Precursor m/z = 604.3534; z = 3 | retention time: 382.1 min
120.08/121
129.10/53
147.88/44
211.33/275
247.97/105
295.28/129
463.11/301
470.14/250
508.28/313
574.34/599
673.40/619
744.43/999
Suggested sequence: LSPPDVVLFVAVASQLR (0.60)
Observed mass: 1810.038 Da
Peak labels:
120.08,immonium F
508.28,internal PPDVV
574.34,y(5)
673.40,y(6)
744.43,y(7)

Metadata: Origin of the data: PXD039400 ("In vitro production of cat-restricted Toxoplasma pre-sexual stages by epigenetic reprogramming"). Species listed for the study: Homo sapiens and Toxoplasma gondii RH. Recorded for this sample: strain: RH AP2XII-1 mAID / AP2XI-2 mAID; material: infected human foreskin fibroblast cells; genotype: AP2XII-1 and AP2XI-2 conditional double knockdown (auxin-inducible degron); treatment: indole-3-acetic acid (AP2 depletion); time: 48 h; medium: DMEM with 10% fetal bovine serum. Protein digestion was performed with trypsin. Spectra were acquired on Q Exactive HF.